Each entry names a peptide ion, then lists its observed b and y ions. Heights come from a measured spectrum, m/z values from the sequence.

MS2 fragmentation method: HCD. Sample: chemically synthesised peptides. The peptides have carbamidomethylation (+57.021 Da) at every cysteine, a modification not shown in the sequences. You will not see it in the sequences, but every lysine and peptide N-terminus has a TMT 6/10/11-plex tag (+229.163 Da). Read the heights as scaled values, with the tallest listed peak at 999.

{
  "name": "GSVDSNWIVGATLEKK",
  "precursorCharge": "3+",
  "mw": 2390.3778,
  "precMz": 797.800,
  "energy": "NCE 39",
  "data": [[287.192, 70, "b1"], [367.270, 150, "y2(2+)"], [374.224, 150, "b2"], [376.276, 350, "y1"], [431.792, 40, "y3(2+)"], [473.292, 140, "b3"], [488.334, 70, "y4(2+)"], [538.858, 110, "y5(2+)"], [574.376, 100, "y6(2+)"], [588.319, 529, "b4"], [602.887, 240, "y7(2+)"], [652.421, 180, "y8(2+)"], [675.351, 150, "b5"], [708.963, 60, "y9(2+)"], [733.534, 170, "y2"], [789.394, 999, "b6"], [802.003, 40, "y10(2+)"], [862.576, 130, "y3"], [902.540, 60, "y12(2+)"], [960.054, 10, "y13(2+)"], [975.473, 380, "b7"], [975.660, 70, "y4"], [1008.562, 20, "b15(2+)"], [1076.708, 100, "y5"], [1088.557, 130, "b8"], [1147.745, 90, "y6"], [1187.626, 60, "b9"], [1204.767, 240, "y7"], [1244.647, 30, "b10"], [1303.835, 160, "y8"], [1315.684, 20, "b11"]]
}

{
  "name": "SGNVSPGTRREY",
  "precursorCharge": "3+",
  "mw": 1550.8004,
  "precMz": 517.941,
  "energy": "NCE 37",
  "data": [[317.202, 23, "b1"], [374.224, 93, "b2"], [439.728, 93, "y7(2+)"], [467.225, 23, "y3"], [483.244, 23, "y8(2+)"], [488.267, 999, "b3"], [587.335, 511, "b4"], [618.310, 93, "y11(2+)"], [674.367, 232, "b5"], [878.448, 46, "y7"], [965.480, 23, "y8"]]
}

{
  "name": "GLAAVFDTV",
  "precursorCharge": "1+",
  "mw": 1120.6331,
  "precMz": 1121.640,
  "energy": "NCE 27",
  "data": [[287.192, 40, "b1"], [400.276, 170, "b2"], [471.313, 300, "b3"], [542.350, 609, "b4"], [641.418, 999, "b5"], [788.487, 400, "b6"], [903.514, 919, "b7"], [1004.561, 270, "b8"]]
}

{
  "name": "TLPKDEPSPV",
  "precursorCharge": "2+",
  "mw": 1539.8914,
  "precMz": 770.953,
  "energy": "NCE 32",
  "data": [[215.139, 300, "y2"], [302.171, 40, "y3"], [331.218, 170, "b1"], [399.224, 60, "y4"], [444.302, 230, "b2"], [507.323, 999, "b5(2+)"], [528.266, 40, "y5"], [549.306, 10, "y8(2+)"], [571.845, 549, "b6(2+)"], [605.848, 10, "y9(2+)"], [620.371, 110, "b7(2+)"], [663.887, 599, "b8(2+)"], [712.414, 40, "b9(2+)"], [1013.640, 70, "b5"], [1097.604, 160, "y8"], [1142.682, 60, "b6"], [1210.688, 40, "y9"], [1326.767, 40, "b8"]]
}

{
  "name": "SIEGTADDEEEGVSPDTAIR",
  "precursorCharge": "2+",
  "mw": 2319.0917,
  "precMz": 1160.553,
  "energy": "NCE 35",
  "data": [[175.119, 310, "y1"], [288.203, 40, "y2"], [317.202, 440, "b1"], [359.240, 70, "y3"], [430.286, 280, "b2"], [460.288, 999, "y4"], [559.329, 500, "b3"], [575.315, 30, "y5"], [616.350, 140, "b4"], [672.367, 200, "y6"], [717.398, 190, "b5"], [759.400, 220, "y7"], [788.435, 130, "b6"], [858.468, 40, "y8"], [903.462, 390, "b7"], [915.489, 380, "y9"], [1018.489, 430, "b8"], [1044.532, 180, "y10"], [1147.532, 150, "b9"], [1173.575, 160, "y11"], [1276.574, 180, "b10"], [1302.617, 440, "y12"], [1405.617, 160, "b11"], [1417.644, 350, "y13"], [1462.638, 170, "b12"], [1532.671, 120, "y14"], [1561.707, 180, "b13"], [1603.708, 120, "y15"], [1648.739, 110, "b14"], [1704.756, 60, "y16"], [1761.777, 260, "y17"], [1860.818, 110, "b16"], [1890.820, 120, "y18"]]
}

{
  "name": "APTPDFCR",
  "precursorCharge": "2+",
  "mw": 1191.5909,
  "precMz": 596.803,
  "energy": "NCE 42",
  "data": [[175.119, 709, "y1"], [301.207, 679, "b1"], [335.150, 60, "y2"], [347.652, 20, "y5(2+)"], [398.260, 60, "b2"], [482.218, 999, "y3"], [499.308, 320, "b3"], [597.245, 30, "y4"], [694.298, 210, "y5"], [711.387, 539, "b5"], [795.345, 30, "y6"], [858.456, 50, "b6"], [892.398, 450, "y7"], [1018.487, 80, "b7"]]
}

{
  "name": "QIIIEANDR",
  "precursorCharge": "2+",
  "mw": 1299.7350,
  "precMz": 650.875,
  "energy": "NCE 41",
  "data": [[175.119, 949, "y1"], [290.146, 80, "y2"], [358.229, 999, "b1"], [404.189, 50, "y3"], [471.313, 839, "b2"], [475.226, 500, "y4"], [584.397, 839, "b3"], [604.269, 110, "y5"], [697.481, 360, "b4"], [717.353, 190, "y6"], [826.524, 280, "b5"], [830.437, 260, "y7"], [897.561, 60, "b6"], [943.521, 260, "y8"], [1011.604, 10, "b7"], [1126.631, 100, "b8"]]
}

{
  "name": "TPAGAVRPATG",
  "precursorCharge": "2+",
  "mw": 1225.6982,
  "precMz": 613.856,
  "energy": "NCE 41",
  "data": [[177.087, 50, "y2"], [248.124, 10, "y3"], [331.218, 509, "b1"], [345.177, 170, "y4"], [428.271, 20, "b2"], [441.772, 120, "b7(2+)"], [448.751, 10, "y10(2+)"], [499.308, 60, "b3"], [501.278, 50, "y5"], [556.329, 170, "b4"], [576.340, 10, "b10(2+)"], [600.346, 40, "y6"], [627.366, 380, "b5"], [671.383, 30, "y7"], [726.435, 120, "b6"], [728.405, 150, "y8"], [799.442, 150, "y9"], [896.495, 999, "y10"]]
}

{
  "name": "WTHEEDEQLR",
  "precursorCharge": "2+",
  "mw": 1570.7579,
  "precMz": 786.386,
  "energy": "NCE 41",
  "data": [[175.119, 939, "y1"], [288.203, 160, "y2"], [416.250, 819, "b1"], [456.724, 180, "b5(2+)"], [514.238, 569, "b6(2+)"], [517.297, 380, "b2"], [545.304, 999, "y4"], [578.765, 150, "y9(2+)"], [654.356, 260, "b3"], [660.331, 260, "y5"], [783.399, 120, "b4"], [789.374, 220, "y6"], [912.441, 90, "b5"], [918.416, 240, "y7"], [1027.468, 220, "b6"], [1055.475, 230, "y8"], [1156.511, 360, "b7"]]
}

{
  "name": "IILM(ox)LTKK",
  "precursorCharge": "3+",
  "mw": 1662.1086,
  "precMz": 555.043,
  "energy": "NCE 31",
  "data": [[343.254, 858, "b1"], [367.270, 435, "y2(2+)"], [376.276, 282, "y1"], [417.794, 212, "y3(2+)"], [456.338, 435, "b2"], [474.336, 247, "y4(2+)"], [547.854, 200, "y5(2+)"], [569.422, 317, "b3"], [604.396, 494, "y6(2+)"], [644.427, 235, "b7(2+)"], [660.938, 999, "y7(2+)"], [716.458, 71, "b4"], [733.534, 71, "y2"], [829.542, 35, "b5"], [834.581, 71, "y3"], [947.665, 59, "y4"]]
}

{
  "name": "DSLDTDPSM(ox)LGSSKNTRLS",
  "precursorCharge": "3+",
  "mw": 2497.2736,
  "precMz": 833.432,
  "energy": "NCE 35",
  "data": [[345.197, 253, "b1"], [375.235, 38, "y3"], [432.229, 126, "b2"], [474.295, 51, "y6(2+)"], [476.283, 25, "y4"], [517.811, 51, "y7(2+)"], [545.313, 114, "b3"], [561.327, 25, "y8(2+)"], [589.838, 63, "y9(2+)"], [590.326, 63, "y5"], [646.380, 76, "y10(2+)"], [660.340, 367, "b4"], [761.388, 76, "b5"], [763.414, 13, "y12(2+)"], [811.940, 266, "y13(2+)"], [876.415, 999, "b6"], [919.978, 13, "y15(2+)"], [1034.616, 13, "y7"], [1060.500, 25, "b8"], [1121.648, 25, "y8"], [1140.581, 76, "b17(2+)"], [1178.669, 76, "y9"], [1291.753, 25, "y10"]]
}

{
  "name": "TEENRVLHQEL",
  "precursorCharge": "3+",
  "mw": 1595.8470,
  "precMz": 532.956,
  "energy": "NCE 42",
  "data": [[132.102, 210, "y1"], [331.218, 90, "b1"], [430.227, 849, "b5(2+)"], [460.260, 210, "b2"], [479.761, 500, "b6(2+)"], [526.262, 20, "y4"], [536.303, 999, "b7(2+)"], [589.303, 260, "b3"], [604.833, 879, "b8(2+)"], [668.862, 70, "b9(2+)"], [703.346, 50, "b4"], [733.383, 10, "b10(2+)"], [859.447, 30, "b5"], [958.516, 30, "b6"], [1071.600, 80, "b7"]]
}

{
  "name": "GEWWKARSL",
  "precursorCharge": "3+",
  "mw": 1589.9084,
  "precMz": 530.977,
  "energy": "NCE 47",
  "data": [[132.102, 140, "y1"], [219.134, 160, "y2"], [287.192, 250, "b1"], [375.235, 80, "y3"], [416.234, 999, "b2"], [446.272, 140, "y4"], [495.308, 90, "y6(2+)"], [573.329, 350, "b5(2+)"], [588.348, 90, "y7(2+)"], [602.314, 589, "b3"], [608.848, 90, "b6(2+)"], [788.393, 140, "b4"], [803.530, 40, "y5"]]
}